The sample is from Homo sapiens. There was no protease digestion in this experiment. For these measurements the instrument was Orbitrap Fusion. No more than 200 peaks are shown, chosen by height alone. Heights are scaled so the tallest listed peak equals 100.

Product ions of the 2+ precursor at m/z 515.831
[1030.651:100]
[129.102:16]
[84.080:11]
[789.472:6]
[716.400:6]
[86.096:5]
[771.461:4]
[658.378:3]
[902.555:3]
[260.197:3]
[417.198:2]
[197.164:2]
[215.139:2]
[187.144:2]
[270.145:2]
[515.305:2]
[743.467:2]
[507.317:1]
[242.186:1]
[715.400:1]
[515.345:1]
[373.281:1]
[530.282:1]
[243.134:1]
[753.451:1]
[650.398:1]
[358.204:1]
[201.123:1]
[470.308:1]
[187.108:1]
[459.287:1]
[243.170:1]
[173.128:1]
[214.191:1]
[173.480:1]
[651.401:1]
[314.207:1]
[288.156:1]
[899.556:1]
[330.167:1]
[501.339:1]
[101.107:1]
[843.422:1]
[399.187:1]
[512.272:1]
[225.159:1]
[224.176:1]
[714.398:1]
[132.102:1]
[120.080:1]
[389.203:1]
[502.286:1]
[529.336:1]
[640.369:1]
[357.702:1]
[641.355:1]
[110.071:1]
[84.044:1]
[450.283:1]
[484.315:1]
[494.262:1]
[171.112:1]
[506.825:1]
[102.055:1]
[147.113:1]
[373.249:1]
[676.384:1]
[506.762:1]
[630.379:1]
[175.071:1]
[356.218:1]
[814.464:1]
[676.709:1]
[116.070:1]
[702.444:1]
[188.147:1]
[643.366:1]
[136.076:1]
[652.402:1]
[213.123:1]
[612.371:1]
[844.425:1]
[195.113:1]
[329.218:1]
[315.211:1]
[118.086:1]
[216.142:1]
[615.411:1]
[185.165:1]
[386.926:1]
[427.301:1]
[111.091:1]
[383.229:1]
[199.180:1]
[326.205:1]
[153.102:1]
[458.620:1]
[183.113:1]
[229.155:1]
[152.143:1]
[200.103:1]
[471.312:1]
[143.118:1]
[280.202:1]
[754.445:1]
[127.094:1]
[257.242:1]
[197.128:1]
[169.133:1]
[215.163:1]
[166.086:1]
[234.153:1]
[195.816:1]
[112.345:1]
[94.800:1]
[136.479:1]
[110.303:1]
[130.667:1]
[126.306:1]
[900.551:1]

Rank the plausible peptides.
* KISSLEIKL, near certain

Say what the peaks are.
| m/z | ion |
|---|---|
| 1030.651 | prec |
| 84.080 | imm K-NH3 |
| 789.472 | y7 |
| 86.096 | imm L/I |
| 771.461 | b7 |
| 658.378 | b6 |
| 902.555 | y8 |
| 260.197 | y2 |
| 743.467 | a7 |
| 507.317 | prec-NH3 2+ |
| 242.186 | b2 |
| 373.281 | y3 |
| 753.451 | b7-H2O |
| 243.170 | y2-NH3 |
| 214.191 | a2 |
| 899.556 | b8 |
| 501.339 | a5 |
| 101.107 | a1 |
| 225.159 | b2-NH3 |
| 224.176 | b2-H2O |
| 132.102 | y1 |
| 529.336 | b5 |
| 640.369 | b6-H2O |
| 641.355 | b6-NH3 |
| 84.044 | imm E-H2O |
| 450.283 | b8 2+ |
| 484.315 | y4-H2O |
| 506.825 | prec-H2O 2+ |
| 102.055 | imm E |
| 630.379 | a6 |
| 702.444 | y6 |
| 329.218 | b3 |
| 615.411 | y5 |